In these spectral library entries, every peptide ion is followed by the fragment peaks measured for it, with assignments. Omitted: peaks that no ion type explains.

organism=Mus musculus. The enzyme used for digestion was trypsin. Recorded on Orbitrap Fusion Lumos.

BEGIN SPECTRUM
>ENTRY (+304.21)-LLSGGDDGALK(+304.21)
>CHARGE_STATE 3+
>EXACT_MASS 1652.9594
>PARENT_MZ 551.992
| No. | Peak m/z | Relative | ion |
| ---: | ---: | ---: | ---: |
| 1 | 305.214 | 21 | intact tag |
| 2 | 418.298 | 35 | b1 |
| 3 | 451.319 | 100 | y1 |
| 4 | 531.381 | 34 | b2 |
| 5 | 564.403 | 39 | y2 |
| 6 | 618.413 | 17 | b3 |
| 7 | 675.434 | 8 | b4 |
| 8 | 732.455 | 9 | b5 |
| 9 | 847.482 | 16 | b6 |
| 10 | 1019.529 | 14 | b8 |
END SPECTRUM
Confidence in the match: 0.99

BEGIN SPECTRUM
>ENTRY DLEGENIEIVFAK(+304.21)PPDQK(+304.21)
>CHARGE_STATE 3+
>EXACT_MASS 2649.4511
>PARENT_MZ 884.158
| No. | Peak m/z | Relative | ion |
| ---: | ---: | ---: | ---: |
| 1 | 120.080 | 12 | imm. F |
| 2 | 187.071 | 6 | EG internal |
| 3 | 200.139 | 6 | NI-CO internal |
| 4 | 201.123 | 31 | a2 |
| 5 | 213.087 | 6 | PD internal |
| 6 | 228.134 | 6 | NI internal |
| 7 | 229.118 | 16 | b2 |
| 8 | 243.133 | 10 | LE internal |
| 9 | 301.114 | 8 | GEN internal |
| 10 | 305.214 | 50 | intact tag |
| 11 | 358.161 | 7 | b3 |
| 12 | 444.759 | 9 | y5++ |
| 13 | 451.319 | 32 | y1 |
| 14 | 504.346 | 7 | AK(+304.21) internal |
| 15 | 579.378 | 15 | y2 |
| 16 | 651.414 | 16 | FAK(+304.21) internal |
| 17 | 694.404 | 10 | y3 |
| 18 | 750.481 | 8 | VFAK(+304.21) internal |
| 19 | 771.351 | 8 | b7 |
| 20 | 791.457 | 19 | y4 |
| 21 | 888.510 | 100 | y5 |
| 22 | 1538.916 | 7 | y8 |
END SPECTRUM
Confidence in the match: 0.99

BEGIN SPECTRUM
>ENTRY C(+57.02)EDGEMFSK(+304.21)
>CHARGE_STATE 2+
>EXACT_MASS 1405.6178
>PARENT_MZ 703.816
| No. | Peak m/z | Relative | ion |
| ---: | ---: | ---: | ---: |
| 1 | 120.080 | 11 | imm. F |
| 2 | 187.071 | 24 | GE internal |
| 3 | 261.090 | 10 | EM internal |
| 4 | 262.085 | 90 | a2 |
| 5 | 272.069 | 11 | b2-H2O |
| 6 | 284.087 | 17 | EDG-H2O internal |
| 7 | 290.080 | 55 | b2 |
| 8 | 302.098 | 30 | EDG internal |
| 9 | 305.214 | 30 | intact tag |
| 10 | 387.096 | 12 | b3-H2O |
| 11 | 405.106 | 32 | b3 |
| 12 | 451.319 | 65 | y1 |
| 13 | 462.128 | 14 | b4 |
| 14 | 538.351 | 100 | y2 |
| 15 | 591.170 | 9 | b5 |
| 16 | 685.419 | 60 | y3 |
| 17 | 816.459 | 35 | y4 |
| 18 | 1002.520 | 8 | y6 |
END SPECTRUM
Confidence in the match: 0.99